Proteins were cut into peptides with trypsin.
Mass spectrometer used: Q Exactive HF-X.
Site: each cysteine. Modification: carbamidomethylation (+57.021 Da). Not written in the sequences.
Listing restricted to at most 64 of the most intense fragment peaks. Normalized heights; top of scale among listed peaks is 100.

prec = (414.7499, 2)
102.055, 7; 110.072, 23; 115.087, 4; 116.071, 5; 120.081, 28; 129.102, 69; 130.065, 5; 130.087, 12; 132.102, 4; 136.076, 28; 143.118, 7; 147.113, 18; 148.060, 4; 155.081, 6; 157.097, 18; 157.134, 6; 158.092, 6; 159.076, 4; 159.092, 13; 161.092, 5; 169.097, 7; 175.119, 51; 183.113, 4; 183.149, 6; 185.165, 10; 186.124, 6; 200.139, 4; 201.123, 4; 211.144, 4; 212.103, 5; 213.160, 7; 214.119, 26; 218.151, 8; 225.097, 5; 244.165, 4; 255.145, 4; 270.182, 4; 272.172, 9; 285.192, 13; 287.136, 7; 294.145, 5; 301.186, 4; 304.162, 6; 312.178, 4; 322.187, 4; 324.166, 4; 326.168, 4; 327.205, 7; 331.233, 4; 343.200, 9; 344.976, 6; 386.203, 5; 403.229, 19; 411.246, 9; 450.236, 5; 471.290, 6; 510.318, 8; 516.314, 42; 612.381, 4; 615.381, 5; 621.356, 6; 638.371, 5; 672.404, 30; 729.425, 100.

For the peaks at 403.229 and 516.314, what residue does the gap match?
Here the gap is 113.085, a match for leucine or isoleucine (L/I) with its residue mass of 113.084.

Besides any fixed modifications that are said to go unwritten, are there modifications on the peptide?
None to report.

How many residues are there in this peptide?
Peptide length = 8 residues.

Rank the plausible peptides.
1. VGGVLVER	secure, 99%

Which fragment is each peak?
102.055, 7 immonium E; 110.072, 23 ?; 115.087, 4 ?; 116.071, 5 ?; 120.081, 28 ?; 129.102, 69 a2; 130.065, 5 ?; 130.087, 12 ?; 132.102, 4 ?; 136.076, 28 ?; 143.118, 7 ?; 147.113, 18 ?; 148.060, 4 ?; 155.081, 6 ?; 157.097, 18 b2; 157.134, 6 ?; 158.092, 6 y1-NH3; 159.076, 4 ?; 159.092, 13 ?; 161.092, 5 ?; 169.097, 7 ?; 175.119, 51 y1; 183.113, 4 ?; 183.149, 6 ?; 185.165, 10 VL-CO internal; 186.124, 6 a3; 200.139, 4 ?; 201.123, 4 ?; 211.144, 4 ?; 212.103, 5 ?; 213.160, 7 VL internal; 214.119, 26 b3; 218.151, 8 ?; 225.097, 5 ?; 244.165, 4 ?; 255.145, 4 ?; 270.182, 4 GVL internal; 272.172, 9 ?; 285.192, 13 ?; 287.136, 7 y2-NH3; 294.145, 5 ?; 301.186, 4 ?; 304.162, 6 y2; 312.178, 4 ?; 322.187, 4 ?; 324.166, 4 ?; 326.168, 4 ?; 327.205, 7 GGVL internal; 331.233, 4 ?; 343.200, 9 ?; 344.976, 6 ?; 386.203, 5 y3-NH3; 403.229, 19 y3; 411.246, 9 ?; 450.236, 5 ?; 471.290, 6 ?; 510.318, 8 ?; 516.314, 42 y4; 612.381, 4 ?; 615.381, 5 y5; 621.356, 6 ?; 638.371, 5 ?; 672.404, 30 y6; 729.425, 100 y7.

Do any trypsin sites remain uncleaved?
No.

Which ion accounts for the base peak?
The annotation at m/z 729.425 is y7, which stands for the last 7 residues (GGVLVER), charge 1+.

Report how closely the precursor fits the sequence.
We calculate m/z 414.7505, so the error is -1.5 ppm.